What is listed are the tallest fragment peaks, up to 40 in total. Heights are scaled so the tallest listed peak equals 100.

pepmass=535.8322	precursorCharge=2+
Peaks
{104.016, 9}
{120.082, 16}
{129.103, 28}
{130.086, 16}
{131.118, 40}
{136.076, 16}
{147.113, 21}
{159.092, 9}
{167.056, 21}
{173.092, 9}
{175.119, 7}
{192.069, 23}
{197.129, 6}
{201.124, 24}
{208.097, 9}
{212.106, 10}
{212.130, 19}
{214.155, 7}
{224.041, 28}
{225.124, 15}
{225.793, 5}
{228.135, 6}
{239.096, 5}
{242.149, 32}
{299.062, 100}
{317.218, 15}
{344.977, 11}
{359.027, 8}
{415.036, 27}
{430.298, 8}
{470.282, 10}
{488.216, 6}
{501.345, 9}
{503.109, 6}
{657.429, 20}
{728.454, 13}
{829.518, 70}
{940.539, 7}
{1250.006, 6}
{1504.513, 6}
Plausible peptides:
1. IQTAGVALGLK: 0.50
2. IQTAGVALGIK: 0.50
I/L variants: identical fragment masses.
Precursor neutral mass: 1069.650 Da
Ion assignments (best match): y1-H2O at 129.103; y1-NH3 at 130.086; y1 at 147.113; a2 at 214.155; b2-NH3 at 225.124; internal AGV at 228.135; b2 at 242.149; y3 at 317.218; y4 at 430.298; y10-H2O 2+ at 470.282; y5 at 501.345; y7 at 657.429; y8 at 728.454; y9 at 829.518; y10-NH3 at 940.539

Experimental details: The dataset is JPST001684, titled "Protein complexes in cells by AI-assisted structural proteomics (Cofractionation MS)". The sample under study is from Bacillus subtilis subsp. subtilis str. 168. The sample: strain: 168. The peptides come from proteins digested with trypsin. What were the spectra measured on? Q Exactive.